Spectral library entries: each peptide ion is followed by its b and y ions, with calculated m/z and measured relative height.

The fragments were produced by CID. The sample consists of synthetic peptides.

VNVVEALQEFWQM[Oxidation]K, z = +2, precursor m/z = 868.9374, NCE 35
productMz=294.148 relInt=120 annotation=y2; productMz=313.187 relInt=67 annotation=b3; productMz=412.255 relInt=27 annotation=b4; productMz=422.207 relInt=213 annotation=y3; productMz=506.731 relInt=27 annotation=y7++
productMz=541.298 relInt=226 annotation=b5; productMz=598.792 relInt=53 annotation=y9++; productMz=608.286 relInt=999 annotation=y4; productMz=612.335 relInt=186 annotation=b6; productMz=663.313 relInt=40 annotation=y10++
productMz=725.419 relInt=400 annotation=b7; productMz=755.354 relInt=626 annotation=y5; productMz=762.382 relInt=146 annotation=y12++; productMz=853.478 relInt=200 annotation=b8; productMz=884.397 relInt=559 annotation=y6
productMz=982.520 relInt=386 annotation=b9; productMz=1012.456 relInt=786 annotation=y7; productMz=1125.540 relInt=333 annotation=y8; productMz=1129.589 relInt=773 annotation=b10; productMz=1196.577 relInt=373 annotation=y9
productMz=1315.668 relInt=586 annotation=b11; productMz=1325.620 relInt=293 annotation=y10; productMz=1424.688 relInt=93 annotation=y11; productMz=1443.727 relInt=280 annotation=b12; productMz=1590.762 relInt=240 annotation=b13

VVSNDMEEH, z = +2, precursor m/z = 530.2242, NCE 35
productMz=156.077 relInt=20 annotation=y1; productMz=199.144 relInt=170 annotation=b2; productMz=285.119 relInt=20 annotation=y2; productMz=286.176 relInt=30 annotation=b3; productMz=400.219 relInt=20 annotation=b4
productMz=414.162 relInt=90 annotation=y3; productMz=431.156 relInt=90 annotation=y7++; productMz=480.690 relInt=60 annotation=y8++; productMz=515.246 relInt=50 annotation=b5; productMz=545.202 relInt=50 annotation=y4
productMz=660.229 relInt=50 annotation=y5; productMz=774.272 relInt=70 annotation=y6; productMz=775.329 relInt=30 annotation=b7; productMz=861.304 relInt=999 annotation=y7; productMz=904.372 relInt=60 annotation=b8
productMz=960.373 relInt=30 annotation=y8

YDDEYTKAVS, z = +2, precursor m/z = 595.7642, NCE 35
productMz=205.118 relInt=30 annotation=y2; productMz=279.098 relInt=100 annotation=b2; productMz=394.124 relInt=60 annotation=b3; productMz=404.250 relInt=60 annotation=y4; productMz=493.709 relInt=300 annotation=b8++
productMz=505.298 relInt=150 annotation=y5; productMz=514.233 relInt=10 annotation=y9++; productMz=523.167 relInt=120 annotation=b4; productMz=543.243 relInt=999 annotation=b9++; productMz=668.361 relInt=170 annotation=y6
productMz=686.230 relInt=90 annotation=b5; productMz=787.278 relInt=90 annotation=b6; productMz=797.404 relInt=60 annotation=y7; productMz=912.431 relInt=190 annotation=y8; productMz=915.373 relInt=120 annotation=b7
productMz=986.410 relInt=519 annotation=b8; productMz=1027.458 relInt=20 annotation=y9; productMz=1085.479 relInt=300 annotation=b9

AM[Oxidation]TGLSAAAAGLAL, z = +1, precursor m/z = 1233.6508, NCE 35
productMz=586.356 relInt=20 annotation=y7; productMz=648.302 relInt=10 annotation=b7; productMz=657.393 relInt=20 annotation=y8; productMz=719.339 relInt=30 annotation=b8; productMz=744.425 relInt=50 annotation=y9
productMz=790.376 relInt=111 annotation=b9; productMz=857.509 relInt=30 annotation=y10; productMz=861.413 relInt=172 annotation=b10; productMz=914.531 relInt=40 annotation=y11; productMz=918.435 relInt=182 annotation=b11
productMz=1015.578 relInt=50 annotation=y12; productMz=1031.519 relInt=989 annotation=b12; productMz=1102.556 relInt=999 annotation=b13

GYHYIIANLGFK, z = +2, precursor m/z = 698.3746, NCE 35
productMz=294.181 relInt=30 annotation=y2; productMz=351.203 relInt=60 annotation=y3; productMz=358.151 relInt=350 annotation=b3; productMz=464.287 relInt=60 annotation=y4; productMz=521.214 relInt=330 annotation=b4
productMz=578.330 relInt=170 annotation=y5; productMz=588.332 relInt=999 annotation=y10++; productMz=634.298 relInt=360 annotation=b5; productMz=649.367 relInt=380 annotation=y6; productMz=669.864 relInt=20 annotation=y11++
productMz=747.382 relInt=220 annotation=b6; productMz=762.451 relInt=609 annotation=y7; productMz=818.420 relInt=130 annotation=b7; productMz=875.535 relInt=729 annotation=y8; productMz=932.462 relInt=30 annotation=b8
productMz=1038.598 relInt=729 annotation=y9; productMz=1045.547 relInt=80 annotation=b9; productMz=1102.568 relInt=60 annotation=b10; productMz=1175.657 relInt=20 annotation=y10; productMz=1249.636 relInt=50 annotation=b11